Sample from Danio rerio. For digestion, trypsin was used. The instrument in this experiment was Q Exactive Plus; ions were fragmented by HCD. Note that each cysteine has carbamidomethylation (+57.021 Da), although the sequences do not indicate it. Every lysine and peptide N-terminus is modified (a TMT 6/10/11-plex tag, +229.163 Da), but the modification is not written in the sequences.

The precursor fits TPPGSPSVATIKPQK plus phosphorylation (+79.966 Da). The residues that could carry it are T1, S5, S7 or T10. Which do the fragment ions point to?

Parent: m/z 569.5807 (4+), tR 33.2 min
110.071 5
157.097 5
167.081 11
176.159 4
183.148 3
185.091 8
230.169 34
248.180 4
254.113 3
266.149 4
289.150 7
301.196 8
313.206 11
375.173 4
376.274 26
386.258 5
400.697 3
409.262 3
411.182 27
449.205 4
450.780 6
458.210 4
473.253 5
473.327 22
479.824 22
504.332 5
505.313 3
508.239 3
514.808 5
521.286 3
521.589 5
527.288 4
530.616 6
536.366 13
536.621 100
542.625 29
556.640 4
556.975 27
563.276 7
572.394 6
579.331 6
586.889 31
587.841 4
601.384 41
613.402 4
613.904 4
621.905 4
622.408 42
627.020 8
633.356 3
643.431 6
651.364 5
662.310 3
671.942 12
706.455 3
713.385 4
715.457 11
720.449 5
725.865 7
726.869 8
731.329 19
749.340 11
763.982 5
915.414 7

It sits on T1: T[Phospho]PPGSPSVATIKPQK. Ion evidence (b1 at 411.182, b2 at 508.239 and b4 at 662.310) fits T1, not S5. b1 at 411.182, y9++ at 715.457 and b5 at 749.340 can be matched with the modification on T1, but not with it on S7. b1 at 411.182, y6++ at 586.889 and y7++ at 622.408 can be matched with the modification on T1, but not with it on T10.

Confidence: 0.99
Peak annotations:
y1	376.274
y2	504.332
y3	601.384
y3++	301.196
y4++	479.824
y5++	536.366
y6++	586.889
y7++	622.408
y8++	671.942
y9++	715.457
y10++	763.982
b1	411.182
b2	508.239
b4	662.310
b5	749.340
y7-H2O++	613.402
y9-H2O++	706.455
b5-H3PO4	651.364
b5-H2O	731.329
b7-H2O	915.414
int SP-CO	157.097
int SP-H2O	167.081
int SP	185.091
int TIK	572.394
int ATIK	643.431
tag ion	230.169
y7-H2O++ iso1	613.904